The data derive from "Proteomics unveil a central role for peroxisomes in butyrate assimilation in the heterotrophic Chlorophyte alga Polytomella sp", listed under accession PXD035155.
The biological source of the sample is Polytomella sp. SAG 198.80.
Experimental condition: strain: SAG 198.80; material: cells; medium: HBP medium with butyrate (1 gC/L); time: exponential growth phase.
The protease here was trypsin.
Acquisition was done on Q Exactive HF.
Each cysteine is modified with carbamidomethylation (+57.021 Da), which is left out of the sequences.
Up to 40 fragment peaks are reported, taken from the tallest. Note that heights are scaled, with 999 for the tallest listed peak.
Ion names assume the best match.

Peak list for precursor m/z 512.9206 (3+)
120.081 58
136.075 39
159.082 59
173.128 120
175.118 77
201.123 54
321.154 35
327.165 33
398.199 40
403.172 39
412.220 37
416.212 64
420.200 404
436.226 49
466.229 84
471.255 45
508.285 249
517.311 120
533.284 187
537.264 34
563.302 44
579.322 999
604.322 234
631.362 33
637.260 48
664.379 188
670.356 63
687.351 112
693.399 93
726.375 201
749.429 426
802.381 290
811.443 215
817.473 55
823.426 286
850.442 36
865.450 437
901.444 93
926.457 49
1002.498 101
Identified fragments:
- 175.118: y(1)
- 420.200: y(4)
- 533.284: y(5)
- 604.322: y(6)
- 201.123: b(2)
- 471.255: b(5)
- 403.172: y(4)-17
- 802.381: y(8)-64
- 1002.498: y(10)-64
- 173.128: a(2)
Best hit: SLGNVTVDM[+15.9949]AIGGMR
Chance of being right: 0.90
Mods: oxidation on M9
Calculated monoisotopic mass: 1535.7436 Da
Error: -2.4 ppm
Share of listed intensity explained: 27%
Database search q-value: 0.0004
From protein: Citrate synthase (PPAR00522_LOCUS15355, A0A6U0X887)
Location: 61-75
Order taken from the database: S1-L2, G3-V5, T6-M9, G12-M14